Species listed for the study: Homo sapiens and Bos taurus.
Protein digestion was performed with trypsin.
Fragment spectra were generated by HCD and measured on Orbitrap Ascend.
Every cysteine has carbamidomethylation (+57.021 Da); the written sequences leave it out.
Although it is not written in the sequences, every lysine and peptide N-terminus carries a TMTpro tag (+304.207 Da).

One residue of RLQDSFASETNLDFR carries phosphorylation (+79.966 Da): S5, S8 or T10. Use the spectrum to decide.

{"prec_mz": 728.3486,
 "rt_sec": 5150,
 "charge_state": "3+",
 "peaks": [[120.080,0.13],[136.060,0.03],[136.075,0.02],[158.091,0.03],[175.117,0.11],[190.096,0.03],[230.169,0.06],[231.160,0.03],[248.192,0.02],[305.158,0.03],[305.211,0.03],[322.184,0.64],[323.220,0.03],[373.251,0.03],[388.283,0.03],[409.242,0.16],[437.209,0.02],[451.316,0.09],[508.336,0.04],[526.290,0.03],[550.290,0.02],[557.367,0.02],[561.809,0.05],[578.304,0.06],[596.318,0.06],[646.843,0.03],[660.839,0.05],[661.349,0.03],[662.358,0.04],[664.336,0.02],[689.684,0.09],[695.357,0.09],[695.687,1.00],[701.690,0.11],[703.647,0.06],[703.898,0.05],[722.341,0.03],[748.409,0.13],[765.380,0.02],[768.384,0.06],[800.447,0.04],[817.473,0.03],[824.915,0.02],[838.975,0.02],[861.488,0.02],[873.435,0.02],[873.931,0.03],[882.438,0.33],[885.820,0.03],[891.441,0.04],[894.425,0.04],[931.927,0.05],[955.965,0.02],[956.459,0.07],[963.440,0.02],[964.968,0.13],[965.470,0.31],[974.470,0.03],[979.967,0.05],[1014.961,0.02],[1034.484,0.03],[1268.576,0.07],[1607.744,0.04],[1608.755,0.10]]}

The site is S8, that is, RLQDSFAS[+79.9663]ETNLDFR. What is seen for y6 at 765.380 and y7 at 894.425 fits S8 and does not fit T10. On the basis of b6^2 at 526.290 and b7^2 at 561.809, the site that fits is S8, not S5.

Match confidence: 99%
Peak annotations: 120.08 imm. F, 158.09 y1-NH3, 175.12 y1, 231.16 b1^2, 305.16 y2-NH3, 305.21 intact tag, 322.18 y2, 409.24 b4^2, 437.21 y3, 526.29 b6^2, 550.29 y4, 557.37 b2-NH3, 561.81 b7^2, 596.32 b8-H3PO4^2, 660.84 b9-H3PO4^2, 664.34 y5, 695.69 parent-H3PO4^3, 722.34 parent-H2O^3, 765.38 y6, 768.38 b11-H3PO4^2, 800.45 b4-NH3, 817.47 b4, 882.44 b13-H3PO4^2, 894.43 y7, 955.97 b14-H3PO4^2, 963.44 y8-H3PO4, 1034.48 y9-H3PO4, 1268.58 y11-H3PO4